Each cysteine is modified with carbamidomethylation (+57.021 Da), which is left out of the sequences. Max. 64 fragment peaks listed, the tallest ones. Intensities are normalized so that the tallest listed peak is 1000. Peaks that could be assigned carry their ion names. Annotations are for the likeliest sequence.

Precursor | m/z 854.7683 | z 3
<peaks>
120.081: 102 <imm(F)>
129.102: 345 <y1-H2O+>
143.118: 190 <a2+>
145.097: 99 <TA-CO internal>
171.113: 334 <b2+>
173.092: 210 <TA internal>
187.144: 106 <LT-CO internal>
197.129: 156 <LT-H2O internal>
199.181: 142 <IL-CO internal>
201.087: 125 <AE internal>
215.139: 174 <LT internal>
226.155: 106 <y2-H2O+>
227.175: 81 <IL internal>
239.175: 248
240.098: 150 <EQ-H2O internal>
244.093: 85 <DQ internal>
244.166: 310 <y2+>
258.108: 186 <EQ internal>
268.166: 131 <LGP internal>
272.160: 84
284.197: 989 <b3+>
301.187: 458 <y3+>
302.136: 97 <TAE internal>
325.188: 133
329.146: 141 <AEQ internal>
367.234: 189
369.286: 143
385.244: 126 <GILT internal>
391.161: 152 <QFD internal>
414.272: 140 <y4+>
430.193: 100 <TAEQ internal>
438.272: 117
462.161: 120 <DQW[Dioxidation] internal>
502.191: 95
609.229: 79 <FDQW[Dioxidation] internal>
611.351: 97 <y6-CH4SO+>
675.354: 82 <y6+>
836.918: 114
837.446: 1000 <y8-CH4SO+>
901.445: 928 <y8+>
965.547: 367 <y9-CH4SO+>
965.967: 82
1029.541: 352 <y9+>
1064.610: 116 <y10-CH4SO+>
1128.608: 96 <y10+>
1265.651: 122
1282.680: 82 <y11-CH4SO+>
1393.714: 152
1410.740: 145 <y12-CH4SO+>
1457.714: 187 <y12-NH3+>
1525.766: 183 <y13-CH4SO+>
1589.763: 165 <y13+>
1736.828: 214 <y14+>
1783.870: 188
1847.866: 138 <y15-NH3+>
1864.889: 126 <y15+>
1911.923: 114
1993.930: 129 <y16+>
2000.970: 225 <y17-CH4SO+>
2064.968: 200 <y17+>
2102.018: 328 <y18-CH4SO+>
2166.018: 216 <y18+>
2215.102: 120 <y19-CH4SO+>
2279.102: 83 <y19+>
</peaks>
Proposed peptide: LGILTAEQFDQW[Dioxidation]VKPENM[Oxidation]LGPK 0.85
Modifications: dioxidation on W12 and oxidation on M18
Calculated monoisotopic mass: 2561.2836 Da
Precursor error: -0.2 ppm
Explained intensity: 86%

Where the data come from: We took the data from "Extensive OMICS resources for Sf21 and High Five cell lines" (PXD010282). Species listed for the study: Spodoptera frugiperda and Trichoplusia ni. Sample conditions: strain: Sf21; material: cells; extract: tryptic peptides, high pH reversed-phase prefractionated; method: MaxQuant Andromeda peak list, HCD FTMS. Peptides were produced with trypsin as the protease. The peak lists were processed by MaxQuant, which moves fragments of known charge to their 1+ m/z.